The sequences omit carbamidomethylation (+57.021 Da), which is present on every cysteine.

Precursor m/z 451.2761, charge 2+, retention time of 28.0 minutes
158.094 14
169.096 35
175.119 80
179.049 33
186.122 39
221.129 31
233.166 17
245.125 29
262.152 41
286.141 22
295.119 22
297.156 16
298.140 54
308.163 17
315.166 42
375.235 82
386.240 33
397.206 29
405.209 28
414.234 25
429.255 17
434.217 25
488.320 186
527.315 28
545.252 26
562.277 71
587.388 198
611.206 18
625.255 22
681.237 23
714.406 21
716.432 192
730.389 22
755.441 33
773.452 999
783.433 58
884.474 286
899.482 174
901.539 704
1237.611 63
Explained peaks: 175.12 [y1] | 262.15 [y2] | 375.24 [y3] | 488.32 [y4] | 587.39 [y5] | 716.43 [y6] | 773.45 [y7] | 186.12 [b2] | 315.17 [b3] | 414.23 [b4] | 527.32 [b5] | 158.09 [y1-17] | 245.13 [y2-17] | 755.44 [y7-18] | 169.10 [b2-17] | 297.16 [b3-18] | 298.14 [b3-17] | 397.21 [b4-17] | 386.24 [a4] | 901.54 [parent] | 286.14 [int. GEV]
Candidate: KGEVLISR (almost certain)
Modifications: none
Chemical formula: C39H72N12O12
Mass error: -1.8 ppm
Peptide ends: one end was not made by the enzyme

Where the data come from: Taxon: Rattus rattus. Protein digestion was performed with trypsin. Which instrument? LTQ Orbitrap Elite.